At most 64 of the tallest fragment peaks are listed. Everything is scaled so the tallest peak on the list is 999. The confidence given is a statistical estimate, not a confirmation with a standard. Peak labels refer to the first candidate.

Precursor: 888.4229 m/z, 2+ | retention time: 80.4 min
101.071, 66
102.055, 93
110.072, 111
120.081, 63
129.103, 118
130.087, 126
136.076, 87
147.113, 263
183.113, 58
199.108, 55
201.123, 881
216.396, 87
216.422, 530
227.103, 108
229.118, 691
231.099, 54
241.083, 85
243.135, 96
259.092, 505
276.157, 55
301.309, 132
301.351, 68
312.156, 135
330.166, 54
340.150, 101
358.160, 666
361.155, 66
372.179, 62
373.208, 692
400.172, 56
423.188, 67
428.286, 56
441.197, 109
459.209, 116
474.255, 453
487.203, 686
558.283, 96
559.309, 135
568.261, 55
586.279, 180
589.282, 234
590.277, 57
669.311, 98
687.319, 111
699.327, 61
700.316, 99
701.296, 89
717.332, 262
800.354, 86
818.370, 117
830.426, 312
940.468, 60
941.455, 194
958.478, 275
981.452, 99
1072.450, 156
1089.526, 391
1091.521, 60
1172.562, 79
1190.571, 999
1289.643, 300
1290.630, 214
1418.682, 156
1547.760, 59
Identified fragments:
101.071 → immonium Q
102.055 → immonium E
129.103 → y(1)-18
130.087 → y(1)-17
147.113 → y(1)
199.108 → int. TP
201.123 → a(2)
227.103 → int. PE
229.118 → b(2)
231.099 → int. EE-28
241.083 → int. EE-18
243.135 → int. LE
259.092 → int. EE
276.157 → y(2)
330.166 → a(3)
340.150 → b(3)-18
358.160 → b(3)
361.155 → int. TMQ
372.179 → int. LEE
373.208 → y(3)
459.209 → a(4)
474.255 → y(4)
487.203 → b(4)
568.261 → b(5)-18
589.282 → y(5)
669.311 → b(6)-18
687.319 → b(6)
699.327 → y(6)-18
700.316 → y(6)-17
800.354 → b(7)-18
830.426 → y(7)
940.468 → y(8)-18
941.455 → y(8)-17
958.478 → y(8)
1089.526 → y(9)
1172.562 → y(10)-18
1190.571 → y(10)
1289.643 → y(11)
1418.682 → y(12)
Proposed peptide: DLEEVTMQLQDTPEK
Posterior probability: 99%
Mods: none
Precursor mass error: +1.0 ppm
Backbone bonds with an ion: 12 of 14
Source protein: Gamma-aminobutyric acid type B receptor subunit 2 (Gabbr2, Q80T41)
Residues: 807-821
Taxon: Mus musculus

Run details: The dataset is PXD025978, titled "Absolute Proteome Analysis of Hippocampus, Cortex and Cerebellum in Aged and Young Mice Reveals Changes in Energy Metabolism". The sample comes from Mus musculus. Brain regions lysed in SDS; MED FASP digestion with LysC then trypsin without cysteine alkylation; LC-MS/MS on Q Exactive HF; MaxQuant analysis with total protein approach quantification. Experimental condition: strain: C57BL/10J; extract: SDS lysate, MED FASP LysC and trypsin digest. The enzyme used for digestion was trypsin. The mass spectrometer used was Q Exactive HF, with HCD as the fragmentation method.